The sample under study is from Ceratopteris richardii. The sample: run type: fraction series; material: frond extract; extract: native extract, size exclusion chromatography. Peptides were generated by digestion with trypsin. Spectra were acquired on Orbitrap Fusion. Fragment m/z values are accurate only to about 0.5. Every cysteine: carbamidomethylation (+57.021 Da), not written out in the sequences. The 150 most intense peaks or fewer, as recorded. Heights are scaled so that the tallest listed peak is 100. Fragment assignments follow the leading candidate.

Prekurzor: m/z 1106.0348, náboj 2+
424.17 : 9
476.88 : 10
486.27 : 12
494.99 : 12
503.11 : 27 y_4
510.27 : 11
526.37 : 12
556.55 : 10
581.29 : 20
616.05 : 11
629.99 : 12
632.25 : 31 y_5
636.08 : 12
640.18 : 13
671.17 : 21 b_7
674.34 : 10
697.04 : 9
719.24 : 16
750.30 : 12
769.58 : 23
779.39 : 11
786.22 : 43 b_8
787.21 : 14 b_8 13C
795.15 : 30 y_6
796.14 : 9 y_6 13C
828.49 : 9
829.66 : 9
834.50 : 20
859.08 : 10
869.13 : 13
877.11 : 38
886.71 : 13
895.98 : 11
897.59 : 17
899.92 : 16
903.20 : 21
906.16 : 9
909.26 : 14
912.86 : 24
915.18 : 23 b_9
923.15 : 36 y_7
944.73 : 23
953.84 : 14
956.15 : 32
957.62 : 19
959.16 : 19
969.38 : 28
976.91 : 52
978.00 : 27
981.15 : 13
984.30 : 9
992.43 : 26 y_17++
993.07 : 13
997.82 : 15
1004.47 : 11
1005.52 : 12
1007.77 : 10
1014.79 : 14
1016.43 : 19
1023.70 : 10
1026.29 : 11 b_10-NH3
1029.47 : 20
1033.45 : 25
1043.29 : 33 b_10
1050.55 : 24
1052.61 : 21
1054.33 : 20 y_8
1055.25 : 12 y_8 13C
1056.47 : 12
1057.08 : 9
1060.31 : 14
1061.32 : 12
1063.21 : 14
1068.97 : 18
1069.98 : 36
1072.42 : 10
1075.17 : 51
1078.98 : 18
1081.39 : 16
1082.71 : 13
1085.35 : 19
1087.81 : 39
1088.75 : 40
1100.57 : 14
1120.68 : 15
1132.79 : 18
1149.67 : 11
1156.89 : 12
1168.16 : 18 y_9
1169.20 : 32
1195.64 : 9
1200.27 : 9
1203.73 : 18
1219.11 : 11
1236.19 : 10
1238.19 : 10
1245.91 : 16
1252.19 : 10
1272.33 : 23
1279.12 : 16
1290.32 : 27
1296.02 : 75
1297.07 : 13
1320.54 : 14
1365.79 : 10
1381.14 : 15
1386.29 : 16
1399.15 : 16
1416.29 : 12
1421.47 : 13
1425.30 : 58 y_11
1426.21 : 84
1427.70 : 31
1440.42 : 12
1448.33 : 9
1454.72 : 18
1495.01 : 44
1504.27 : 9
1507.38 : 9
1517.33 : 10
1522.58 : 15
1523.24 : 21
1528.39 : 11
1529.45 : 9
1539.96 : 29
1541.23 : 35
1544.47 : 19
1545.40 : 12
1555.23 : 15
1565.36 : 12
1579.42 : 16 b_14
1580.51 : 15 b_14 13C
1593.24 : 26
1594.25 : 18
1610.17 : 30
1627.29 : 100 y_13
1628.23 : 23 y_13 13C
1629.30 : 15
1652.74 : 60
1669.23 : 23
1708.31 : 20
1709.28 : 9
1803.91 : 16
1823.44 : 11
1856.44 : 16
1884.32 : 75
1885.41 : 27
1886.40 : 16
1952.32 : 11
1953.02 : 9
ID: KVVGSISDEQNMQYENEIK
Match confidence: 99%
Formula: C93H151N25O35S
Monoisotopic mass: 2210.0525 Da
Explained intensity: 19%
Bond coverage: 11 of 18
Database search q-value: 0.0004
Protein match: MACPF domain-containing protein (KP509_30G052000, A0A8T2R471)
Location: 234-252
Protein's organism: Ceratopteris richardii
Precursor neutral mass: 2210.055 Da
Residues the ladder does not order: K1-V2, V3-I6, N16-K19